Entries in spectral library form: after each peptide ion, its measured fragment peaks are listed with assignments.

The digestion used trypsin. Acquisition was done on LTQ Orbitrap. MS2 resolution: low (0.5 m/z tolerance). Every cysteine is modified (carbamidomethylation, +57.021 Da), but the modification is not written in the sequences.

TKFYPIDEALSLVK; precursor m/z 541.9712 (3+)
739.6 (1.00) b(13)++
874.3 (0.42) y(8)
375.7 (0.37) b(6)++
533.4 (0.37) b(9)++
589.9 (0.26) b(10)++
559.3 (0.21) y(5)
361.9 (0.21)
437.8 (0.21) y(8)++
446.3 (0.19) y(4)
630.4 (0.16) y(6)
875.3 (0.15) y(8) 13C
750.3 (0.15) b(6)
497.6 (0.13) b(8)++
433.1 (0.11) b(7)++
759.5 (0.10) y(7)
319.2 (0.08) b(5)++
681.2 (0.08)
637.2 (0.08) b(5)
560.3 (0.08) y(5) 13C
697.7 (0.08)
751.3 (0.07) b(6) 13C
433.8 (0.07)
524.8 (0.07)
580.9 (0.06)
498.4 (0.06)
689.7 (0.06)
524.2 (0.06)
633.1 (0.05)
690.4 (0.05)
393.3 (0.05)
631.4 (0.04) y(6) 13C
377.0 (0.04)
359.1 (0.04)
447.3 (0.04) y(4) 13C
519.4 (0.04)
638.3 (0.04) b(5) 13C
608.2 (0.04)
246.1 (0.04) y(2)
522.3 (0.04)
725.5 (0.04)
624.2 (0.04)
428.6 (0.04)
865.2 (0.04)
739.0 (0.04)
698.4 (0.04)
534.5 (0.04)
760.4 (0.03) y(7) 13C
658.0 (0.03)
439.1 (0.03)
730.2 (0.03)
230.0 (0.03) b(2)
633.8 (0.03)
625.0 (0.03)
731.0 (0.03)
856.4 (0.03)
639.4 (0.03)
488.8 (0.03)
575.8 (0.02)
531.7 (0.02)
526.2 (0.02)
688.9 (0.02)
876.3 (0.02)
380.1 (0.02) y(7)++
866.2 (0.02)
Assignment confidence: near certain

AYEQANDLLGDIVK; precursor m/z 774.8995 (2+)
531.3 (1.00) y(5)
1018.5 (0.64) b(9)
986.5 (0.51) y(9)
644.5 (0.48) y(6)
1057.6 (0.39) y(10)
987.5 (0.38) y(9) 13C
1001.4 (0.38)
757.5 (0.37) y(7)
1185.7 (0.37) y(11)
1402.5 (0.36)
1058.5 (0.33) y(10) 13C
1303.3 (0.32)
658.0 (0.31) y(12)++
474.4 (0.29) y(4)
1075.5 (0.29) b(10)
563.2 (0.28) b(5)
645.7 (0.27)
532.2 (0.24) y(5) 13C
1403.5 (0.24)
888.2 (0.23)
1019.5 (0.22) b(9) 13C
872.5 (0.21) y(8)
1039.5 (0.19)
758.4 (0.18) y(7) 13C
652.9 (0.18)
765.8 (0.17) precursor-H2O++
752.1 (0.17)
1190.2 (0.16)
748.2 (0.16)
721.8 (0.16)
1304.5 (0.15)
649.4 (0.15)
709.6 (0.15)
1404.6 (0.14)
763.4 (0.14)
934.7 (0.14)
359.3 (0.14) y(3)
764.5 (0.13)
792.5 (0.13) b(7)
756.5 (0.13)
593.5 (0.13) y(11)++
1078.8 (0.13)
546.3 (0.12) b(5)-NH3
976.1 (0.12)
677.5 (0.12)
1186.7 (0.12) y(11) 13C
905.3 (0.11) b(8)
742.8 (0.11)
1089.1 (0.11)
475.5 (0.11) y(4) 13C
906.2 (0.10)
759.7 (0.10)
689.0 (0.10)
659.7 (0.10)
720.8 (0.10)
640.8 (0.10)
766.7 (0.10)
746.3 (0.09)
1000.5 (0.09) b(9)-H2O
1187.6 (0.09)
693.6 (0.09)
564.2 (0.09) b(5) 13C
1286.6 (0.09) b(12)-NH3
749.3 (0.09)
Assignment confidence: near certain

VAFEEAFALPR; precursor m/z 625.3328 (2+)
978.3 (1.00) b(9)
865.3 (0.79) b(8)
272.1 (0.64) y(2)
385.4 (0.61) y(3)
709.6 (0.55)
979.4 (0.48) b(9) 13C
759.2 (0.36)
456.4 (0.27) y(4)
603.5 (0.27) y(5)
540.6 (0.26) y(9)++
866.4 (0.23) b(8) 13C
794.2 (0.20) b(7)
613.2 (0.18)
815.8 (0.17)
647.3 (0.15) b(6)
710.5 (0.13)
614.0 (0.13)
604.6 (0.13) y(5) 13C
932.5 (0.11) y(8)
386.5 (0.10) y(3) 13C
674.6 (0.10) y(6)
455.1 (0.09)
606.9 (0.09)
803.5 (0.09) y(7)
576.2 (0.09) b(5)
760.1 (0.08)
616.2 (0.08) precursor-H2O++
795.2 (0.08) b(7) 13C
457.5 (0.08) y(4) 13C
879.4 (0.07)
933.5 (0.07) y(8) 13C
295.0 (0.07)
568.1 (0.06)
221.1 (0.06)
273.1 (0.06)
607.8 (0.06)
766.1 (0.06)
648.3 (0.05) b(6) 13C
804.6 (0.05) y(7) 13C
816.6 (0.05)
963.6 (0.05)
615.4 (0.05)
612.2 (0.05)
675.6 (0.05) y(6) 13C
653.2 (0.05)
847.5 (0.05) b(8)-H2O
438.1 (0.05)
1080.7 (0.04)
591.0 (0.04)
368.6 (0.04)
837.2 (0.04)
950.1 (0.04)
548.1 (0.04)
588.9 (0.04)
596.8 (0.04)
1079.6 (0.04) y(9)
960.4 (0.04) b(9)-H2O
606.3 (0.03)
714.5 (0.03)
851.7 (0.03)
838.4 (0.03)
850.8 (0.03)
608.7 (0.03)
761.0 (0.03)
Assignment confidence: near certain

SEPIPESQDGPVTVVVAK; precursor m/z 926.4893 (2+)
713.7 (1.00) y(14)++
818.5 (0.70) y(16)++
819.2 (0.53)
1425.6 (0.40) y(14)
1426.6 (0.31) y(14) 13C
915.7 (0.13)
869.6 (0.09) y(9)
1427.8 (0.09)
714.7 (0.08)
907.5 (0.08)
867.4 (0.08)
516.2 (0.07)
1199.7 (0.05) y(12)
984.6 (0.05) y(10)
868.5 (0.05)
809.8 (0.05)
870.6 (0.04) y(9) 13C
427.1 (0.04) b(4)
908.6 (0.04)
983.5 (0.04) b(9)
705.3 (0.03)
1200.7 (0.03) y(12) 13C
1280.5 (0.03)
906.6 (0.03)
909.5 (0.03)
916.8 (0.03)
1634.4 (0.03)
517.3 (0.03)
1635.6 (0.02)
616.4 (0.02) y(6)
767.3 (0.02)
1508.6 (0.02)
557.3 (0.02) y(11)++
812.6 (0.02) y(8)
985.5 (0.02) y(10) 13C
1279.3 (0.02)
1391.1 (0.02)
853.7 (0.02)
768.3 (0.02)
1507.6 (0.02)
1112.6 (0.02)
1407.6 (0.02)
904.9 (0.02)
1236.4 (0.02)
615.4 (0.02)
1436.6 (0.02)
881.2 (0.02)
1281.6 (0.02)
314.2 (0.02) b(3)
515.6 (0.02)
896.0 (0.02)
893.3 (0.01)
1037.9 (0.01)
1041.3 (0.01)
740.3 (0.01)
880.1 (0.01)
544.4 (0.01)
850.8 (0.01)
820.2 (0.01)
810.6 (0.01)
1535.5 (0.01)
545.4 (0.01)
1509.7 (0.01)
1328.1 (0.01)
Assignment confidence: near certain